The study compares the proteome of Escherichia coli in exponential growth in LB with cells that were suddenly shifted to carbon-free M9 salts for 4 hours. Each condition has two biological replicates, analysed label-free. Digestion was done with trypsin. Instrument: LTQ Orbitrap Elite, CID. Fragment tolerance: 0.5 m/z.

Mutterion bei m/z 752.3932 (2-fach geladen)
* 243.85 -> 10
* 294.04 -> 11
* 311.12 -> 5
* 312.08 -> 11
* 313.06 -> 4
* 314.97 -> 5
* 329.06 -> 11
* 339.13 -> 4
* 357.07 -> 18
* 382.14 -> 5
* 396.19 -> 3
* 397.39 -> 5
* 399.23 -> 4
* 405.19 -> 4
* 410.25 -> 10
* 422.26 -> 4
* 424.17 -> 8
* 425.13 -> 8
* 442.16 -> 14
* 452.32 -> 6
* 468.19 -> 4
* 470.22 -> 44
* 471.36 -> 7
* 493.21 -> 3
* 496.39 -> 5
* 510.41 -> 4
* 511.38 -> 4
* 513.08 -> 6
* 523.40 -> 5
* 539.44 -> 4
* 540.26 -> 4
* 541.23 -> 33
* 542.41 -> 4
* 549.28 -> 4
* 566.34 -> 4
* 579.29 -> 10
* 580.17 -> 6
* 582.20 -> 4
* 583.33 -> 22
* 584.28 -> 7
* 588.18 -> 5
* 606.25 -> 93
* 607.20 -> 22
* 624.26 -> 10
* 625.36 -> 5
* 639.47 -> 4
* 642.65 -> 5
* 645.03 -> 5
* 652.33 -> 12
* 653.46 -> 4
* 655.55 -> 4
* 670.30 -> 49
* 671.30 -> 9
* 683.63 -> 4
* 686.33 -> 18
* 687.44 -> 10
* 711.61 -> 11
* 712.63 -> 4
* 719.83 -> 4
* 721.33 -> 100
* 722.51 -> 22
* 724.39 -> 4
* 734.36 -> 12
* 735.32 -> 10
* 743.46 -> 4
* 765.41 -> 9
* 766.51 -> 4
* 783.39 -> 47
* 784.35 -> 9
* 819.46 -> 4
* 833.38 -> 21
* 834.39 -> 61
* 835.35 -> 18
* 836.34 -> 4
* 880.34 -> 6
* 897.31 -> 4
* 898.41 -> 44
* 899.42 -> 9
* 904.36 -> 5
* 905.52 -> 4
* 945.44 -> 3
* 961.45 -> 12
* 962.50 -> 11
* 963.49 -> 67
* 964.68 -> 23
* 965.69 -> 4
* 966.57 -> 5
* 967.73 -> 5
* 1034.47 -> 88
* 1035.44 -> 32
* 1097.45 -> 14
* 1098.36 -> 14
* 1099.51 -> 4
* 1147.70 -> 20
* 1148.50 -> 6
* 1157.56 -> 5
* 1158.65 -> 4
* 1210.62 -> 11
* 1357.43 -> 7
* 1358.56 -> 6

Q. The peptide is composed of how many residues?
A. It has 14 residues.

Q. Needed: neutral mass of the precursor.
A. 1502.772 Da; that is (m/z − 1.00728) times 2.

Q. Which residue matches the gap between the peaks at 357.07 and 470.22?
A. Gap: 113.15 | Match: leucine or isoleucine (L/I) | Residue mass: 113.08

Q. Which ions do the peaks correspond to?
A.
ion	m/z
y2	294.04
a4	329.06
b4-H2O	339.13
b4	357.07
y3-NH3	405.19
y3	422.26
a5	442.16
b5-H2O	452.32
b5	470.22
b5 iso1	471.36
b6	541.23
b6 iso1	542.41
y5-H2O	588.18
y5	606.25
y5 iso1	607.20
b7-H2O	652.33
b7-H2O iso1	653.46
b7	670.30
b7 iso1	671.30
y6	721.33
y6 iso1	722.51
b8-H2O	765.41
b8-H2O iso1	766.51
b8	783.39
b8 iso1	784.35
y7	834.39
y7 iso1	835.35
b9-H2O	880.34
b9	898.41
b9 iso1	899.42
y8-H2O	945.44
y8	963.49
y8 iso1	964.68
y9	1034.47
y9 iso1	1035.44
y10	1147.70
b12	1210.62

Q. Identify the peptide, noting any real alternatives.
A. AGDLLAEIDPSQFK
How sure: confident, 99%

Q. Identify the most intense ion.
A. The peak at m/z 721.33 is assigned to y6, which represents the last 6 residues (DPSQFK), charge 1+.

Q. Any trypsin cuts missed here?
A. None were missed.

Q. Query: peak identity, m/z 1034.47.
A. That peak, m/z 1034.47, is y9: the last 9 residues (AEIDPSQFK), charge 1+.